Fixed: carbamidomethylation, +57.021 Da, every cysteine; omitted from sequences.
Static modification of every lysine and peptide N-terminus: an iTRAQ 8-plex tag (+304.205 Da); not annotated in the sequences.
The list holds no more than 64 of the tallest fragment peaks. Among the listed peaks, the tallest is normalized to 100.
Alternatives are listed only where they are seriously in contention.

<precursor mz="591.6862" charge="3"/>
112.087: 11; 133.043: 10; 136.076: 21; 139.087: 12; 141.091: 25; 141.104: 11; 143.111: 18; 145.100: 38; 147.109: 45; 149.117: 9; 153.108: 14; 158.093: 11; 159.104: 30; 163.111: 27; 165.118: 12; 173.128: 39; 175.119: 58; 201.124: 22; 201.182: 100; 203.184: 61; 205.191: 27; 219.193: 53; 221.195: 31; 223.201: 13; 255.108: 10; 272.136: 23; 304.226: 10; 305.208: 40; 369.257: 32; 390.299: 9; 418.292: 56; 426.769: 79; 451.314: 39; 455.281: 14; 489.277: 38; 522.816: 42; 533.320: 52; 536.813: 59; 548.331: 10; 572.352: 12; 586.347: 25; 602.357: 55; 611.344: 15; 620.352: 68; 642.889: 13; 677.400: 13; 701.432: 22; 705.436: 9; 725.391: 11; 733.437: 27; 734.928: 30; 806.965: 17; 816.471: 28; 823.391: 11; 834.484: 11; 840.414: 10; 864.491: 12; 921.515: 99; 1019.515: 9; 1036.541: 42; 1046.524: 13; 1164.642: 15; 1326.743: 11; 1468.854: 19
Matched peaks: y1 = 175.119, y4 = 489.277, y5 = 602.357, y6 = 701.432, y7 = 864.491, y8 = 921.515, y9 = 1036.541, b1^2 = 369.257, b2^2 = 426.769, b3^2 = 455.281, b4^2 = 536.813, b5^2 = 586.347, b6^2 = 642.889, y1-NH3 = 158.093, y2-NH3 = 272.136, y9-NH3 = 1019.515, b7-H2O^2 = 677.400, imm. R-NH3 = 112.087, imm. Y = 136.076
Ranking: {"KDGYVLSLNR": 0.99}
Formula: C65[13C]14H133N21[15N]2O22; Calculated mass: 1772.0406 Da; Explained intensity: 35%; Bonds covered: 7 of 9; Organism: Capra hircus; Order not shown by the fragments: S7-N9

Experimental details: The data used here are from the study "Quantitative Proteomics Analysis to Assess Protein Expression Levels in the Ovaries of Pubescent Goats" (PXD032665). The biological material was derived from Capra hircus. Conditions of this sample: strain: Anhui white goat; material: ovary; itraq mix: prepubertal and pubertal ovaries. The proteins had been digested by trypsin. Spectrometer: Q Exactive HF.